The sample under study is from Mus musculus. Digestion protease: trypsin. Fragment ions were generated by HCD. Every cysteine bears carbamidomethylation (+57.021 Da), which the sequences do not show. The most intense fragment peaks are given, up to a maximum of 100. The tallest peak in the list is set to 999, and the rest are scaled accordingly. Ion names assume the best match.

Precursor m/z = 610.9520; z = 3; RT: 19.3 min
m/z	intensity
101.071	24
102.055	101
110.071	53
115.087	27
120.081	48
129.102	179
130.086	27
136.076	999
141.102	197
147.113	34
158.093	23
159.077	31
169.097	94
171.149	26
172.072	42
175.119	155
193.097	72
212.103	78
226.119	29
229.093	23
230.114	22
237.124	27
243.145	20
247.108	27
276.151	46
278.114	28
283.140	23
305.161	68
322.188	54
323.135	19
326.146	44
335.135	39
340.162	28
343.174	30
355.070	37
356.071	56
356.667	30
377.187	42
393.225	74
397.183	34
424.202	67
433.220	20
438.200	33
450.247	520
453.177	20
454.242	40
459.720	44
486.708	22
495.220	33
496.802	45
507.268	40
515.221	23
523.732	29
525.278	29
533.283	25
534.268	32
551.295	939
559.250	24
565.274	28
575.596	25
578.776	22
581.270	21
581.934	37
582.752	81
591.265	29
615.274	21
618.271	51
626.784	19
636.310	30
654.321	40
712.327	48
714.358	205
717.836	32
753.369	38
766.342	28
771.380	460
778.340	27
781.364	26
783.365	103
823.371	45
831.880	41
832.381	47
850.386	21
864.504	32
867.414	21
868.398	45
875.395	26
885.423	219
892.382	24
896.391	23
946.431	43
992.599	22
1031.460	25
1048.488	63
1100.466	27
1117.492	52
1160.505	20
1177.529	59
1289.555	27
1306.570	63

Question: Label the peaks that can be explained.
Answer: immonium Y at 136.076; y5 at 551.295; y4 at 450.247; y7 at 771.380; y8 at 885.423; y6 at 714.358; a2 at 141.102; y1 at 175.119; b7 at 783.365; immonium E at 102.055; b2 at 169.097; internal-PN at 212.103; y3 at 393.225; y2-17 at 305.161; y9 at 1048.488; y11 at 1306.570; y10 at 1177.529; y2 at 322.188; b10 at 1117.492; immonium F at 120.081; internal-PNNKEE at 712.327; y14^2 isotope at 832.381; y5^2 at 276.151; y14-17^2 at 823.371; y8-17 at 868.398; internal-PNN at 326.146; b8 at 946.431; internal-NG at 172.072; y7-18^2 at 377.187; y14^2 at 831.880; internal-PNNK at 454.242; b5-18 at 507.268; b6 at 654.321; internal-YNG at 335.135; y7-18 at 753.369; b4 at 397.183; y5-17 at 534.268; y12^2 at 717.836; internal-TG at 159.077; b6-18 at 636.310; b5 at 525.278; b7-17 at 766.342; internal-YN at 278.114; y11-17 at 1289.555; b10-17 at 1100.466; y5-18 at 533.283; y9-17 at 1031.460; b10^2 at 559.250; y1-17 at 158.093; b3 at 283.140; internal-NN at 229.093; internal-TGA at 230.114; y8-18 at 867.414; internal-NK at 243.145; y10-17 at 1160.505; y4-17 at 433.220

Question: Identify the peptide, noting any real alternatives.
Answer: APNNKEEYNGYTGAFR, 99%

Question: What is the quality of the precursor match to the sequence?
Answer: We calculate m/z 610.9517, so the error is +0.5 ppm.

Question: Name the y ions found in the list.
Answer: y1, y2, y3, y4, y5, y6, y7, y8, y9, y10, y11, y12 and y14.

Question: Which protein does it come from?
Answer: Serotransferrin (Tf, Q921I1), residues 527 to 542; number of other genes with the same peptide: 1.

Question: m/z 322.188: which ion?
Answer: mz=322.188; ion=y2; description=the last 2 residues (FR), charge 1+